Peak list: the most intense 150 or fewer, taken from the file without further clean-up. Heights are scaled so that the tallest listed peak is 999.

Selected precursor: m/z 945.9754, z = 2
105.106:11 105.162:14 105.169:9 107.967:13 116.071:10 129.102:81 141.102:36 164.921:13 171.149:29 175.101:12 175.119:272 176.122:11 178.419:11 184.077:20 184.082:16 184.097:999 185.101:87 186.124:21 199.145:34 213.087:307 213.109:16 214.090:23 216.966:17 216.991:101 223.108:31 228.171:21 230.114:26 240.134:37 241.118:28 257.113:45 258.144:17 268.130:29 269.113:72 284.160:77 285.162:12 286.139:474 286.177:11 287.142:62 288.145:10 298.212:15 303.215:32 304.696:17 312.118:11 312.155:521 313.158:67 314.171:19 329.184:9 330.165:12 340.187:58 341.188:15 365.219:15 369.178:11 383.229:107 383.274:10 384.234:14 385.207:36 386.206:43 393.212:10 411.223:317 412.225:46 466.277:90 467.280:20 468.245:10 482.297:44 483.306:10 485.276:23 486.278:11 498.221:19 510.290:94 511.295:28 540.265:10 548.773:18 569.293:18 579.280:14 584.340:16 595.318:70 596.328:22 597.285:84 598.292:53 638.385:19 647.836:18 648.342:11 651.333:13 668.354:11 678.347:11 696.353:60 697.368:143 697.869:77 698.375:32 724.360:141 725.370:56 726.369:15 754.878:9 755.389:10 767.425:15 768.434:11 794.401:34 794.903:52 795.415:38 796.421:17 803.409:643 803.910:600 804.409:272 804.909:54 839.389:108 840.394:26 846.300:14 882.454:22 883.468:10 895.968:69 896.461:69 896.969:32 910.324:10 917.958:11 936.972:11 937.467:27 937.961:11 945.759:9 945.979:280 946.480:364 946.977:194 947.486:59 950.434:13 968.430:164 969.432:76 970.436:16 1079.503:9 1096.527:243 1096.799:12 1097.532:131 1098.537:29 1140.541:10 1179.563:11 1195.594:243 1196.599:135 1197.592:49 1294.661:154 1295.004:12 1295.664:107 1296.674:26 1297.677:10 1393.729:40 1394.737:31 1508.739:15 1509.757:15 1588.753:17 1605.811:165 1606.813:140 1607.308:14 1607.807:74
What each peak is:
  171.149 int. VV-CO
  175.119 y(1)
  176.122 y(1) 13C
  199.145 int. VV
  213.087 int. PD
  214.090 int. PD 13C
  228.171 int. VK
  258.144 a(2)
  268.130 b(2)-H2O
  269.113 b(2)-NH3
  286.139 b(2)
  287.142 b(2) 13C
  288.145 b(2) 13C2
  298.212 int. VVV
  303.215 y(2)
  312.155 int. PDV
  313.158 int. PDV 13C
  314.171 int. DVV
  411.223 int. PDVV
  412.225 int. PDVV 13C
  466.277 y(3)
  467.280 y(3) 13C
  498.221 b(4)
  510.290 int. PDVVV
  511.295 int. PDVVV 13C
  540.265 int. K[Succinyl]PDV
  569.293 a(5)
  579.280 b(5)-H2O
  595.318 y(4)
  597.285 b(5)
  598.292 b(5) 13C
  638.385 int. PDVVVK
  647.836 y(10)++
  648.342 y(10)++ 13C
  678.347 b(6)-H2O
  696.353 b(6)
  697.368 y(11)++
  697.869 y(11)++ 13C
  698.375 y(11)++ 13C2
  724.360 y(5)
  754.878 y(12)++
  794.401 y(13)-H2O++
  794.903 y(13)-H2O++ 13C
  803.409 y(13)++
  803.910 y(13)++ 13C
  804.409 y(13)++ 13C2
  804.909 y(13)++ 13C3
  839.389 y(6)
  840.394 y(6) 13C
  936.972 prec-H2O++
  937.467 prec-NH3++
  937.961 prec-NH3++ 13C
  945.979 prec++
  946.480 prec++ 13C
  946.977 prec++ 13C2
  947.486 prec++ 13C3
  968.430 y(7)
  969.432 y(7) 13C
  970.436 y(7) 13C2
  1079.503 y(8)-NH3
  1096.527 y(8)
  1097.532 y(8) 13C
  1098.537 y(8) 13C2
  1195.594 y(9)
  1196.599 y(9) 13C
  1294.661 y(10)
  1295.664 y(10) 13C
  1296.674 y(10) 13C2
  1297.677 y(10) 13C3
  1393.729 y(11)
  1394.737 y(11) 13C
  1605.811 y(13)
  1606.813 y(13) 13C
  1607.807 y(13) 13C2
Best candidate: GK[Succinyl]PDVVVKEDEEYKR
Confidence: firm
Modified residues: succinylation on K2; Molecular formula: C82H131N21O30; Calculated monoisotopic mass: 1889.9371 Da; Intensity explained: 73%; Bond coverage: 13 of 14; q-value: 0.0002; From protein: Acetyl-CoA acetyltransferase, mitochondrial (Acat1, Q8QZT1); Measured neutral mass: 1889.936 Da

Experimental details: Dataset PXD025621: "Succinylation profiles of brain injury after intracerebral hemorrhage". Biological source: Mus musculus. The study asks how lysine succinylation of brain proteins changes after intracerebral hemorrhage in mice. Hemorrhage was induced by collagenase injection into the left striatum, with saline-injected sham controls. Brain tissue was taken 3 days later for label-free quantitative succinylproteomics, with three biological replicates per group. Cleaved with trypsin. The mass spectrometer used was Q Exactive HF, with HCD as the fragmentation method.